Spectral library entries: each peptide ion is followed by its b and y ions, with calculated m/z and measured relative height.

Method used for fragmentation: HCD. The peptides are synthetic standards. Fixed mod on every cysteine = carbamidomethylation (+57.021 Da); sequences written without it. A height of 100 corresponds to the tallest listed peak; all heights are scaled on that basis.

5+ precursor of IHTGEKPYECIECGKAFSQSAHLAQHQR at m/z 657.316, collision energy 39
175.119 : 35 (y1), 220.622 : 2 (y3(2+)),
251.150 : 100 (b2), 255.141 : 2 (b7(3+)),
303.178 : 17 (y2), 320.170 : 2 (y5(2+)),
352.198 : 10 (b3), 382.208 : 3 (b7(2+)),
409.219 : 3 (b4), 440.236 : 29 (y3),
445.241 : 19 (y7(2+)), 480.760 : 4 (y8(2+)),
524.276 : 5 (y9(2+)), 538.262 : 6 (b5),
568.295 : 31 (y4), 608.277 : 5 (b10(2+)),
609.301 : 7 (y16(3+)), 631.821 : 12 (y11(2+)),
639.332 : 92 (y5), 666.357 : 5 (b6),
674.313 : 2 (b17(3+)), 705.355 : 9 (y12(2+)),
729.340 : 5 (b12(2+)), 740.874 : 14 (y13(2+)),
752.416 : 57 (y6), 833.432 : 7 (y15(2+)),
889.475 : 29 (y7), 913.447 : 8 (y16(2+)),
960.512 : 11 (y8), 977.969 : 4 (y17(2+)),
1047.544 : 16 (y9), 1175.603 : 5 (y10),
1262.635 : 11 (y11), 1409.703 : 8 (y12),
1480.740 : 5 (y13)

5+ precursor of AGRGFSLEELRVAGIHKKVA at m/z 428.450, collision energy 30
129.066 : 3 (b2), 143.087 : 1 (b3(2+)),
171.598 : 1 (b4(2+)), 189.123 : 12 (y2),
245.132 : 2 (b5(2+)), 285.167 : 7 (b3),
288.648 : 7 (b6(2+)), 291.690 : 46 (y5(2+)),
317.218 : 20 (y3), 342.188 : 11 (b4),
348.232 : 6 (y6(2+)), 360.233 : 4 (y10(3+)),
376.742 : 5 (y7(2+)), 397.928 : 27 (y11(3+)),
412.261 : 4 (y8(2+)), 440.942 : 28 (y12(3+)),
445.313 : 28 (y4), 461.795 : 3 (y9(2+)),
483.956 : 100 (y13(3+)), 489.257 : 35 (b5),
521.651 : 38 (y14(3+)), 539.846 : 4 (y10(2+)),
550.661 : 14 (y15(3+)), 576.289 : 56 (b6),
582.372 : 21 (y5), 596.388 : 13 (y11(2+)),
650.706 : 2 (b18(3+)), 658.359 : 3 (b12(2+)),
660.909 : 23 (y12(2+)), 689.373 : 8 (b7),
722.389 : 5 (b14(2+)), 725.430 : 43 (y13(2+)),
752.478 : 4 (y7), 781.972 : 3 (y14(2+)),
818.416 : 2 (b8), 823.515 : 3 (y8)

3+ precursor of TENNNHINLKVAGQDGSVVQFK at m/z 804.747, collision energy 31
147.113 : 84 (y1), 231.098 : 68 (b2),
294.181 : 62 (y2), 345.140 : 23 (b3),
422.240 : 37 (y3), 521.308 : 37 (y4),
639.333 : 69 (b11(2+)), 674.852 : 24 (b12(2+)),
710.285 : 27 (b6), 764.430 : 54 (y7),
767.392 : 26 (b14(2+)), 823.369 : 46 (b7),
824.906 : 21 (b15(2+)), 879.457 : 65 (y8),
920.507 : 27 (y17(2+)), 946.466 : 50 (b18(2+)),
996.001 : 21 (b19(2+)), 1007.516 : 27 (y9),
1034.550 : 19 (y19(2+)), 1050.496 : 84 (b9),
1064.537 : 75 (y10), 1091.572 : 22 (y20(2+)),
1135.574 : 100 (y11), 1178.591 : 24 (b10),
1234.643 : 44 (y12), 1277.660 : 19 (b11)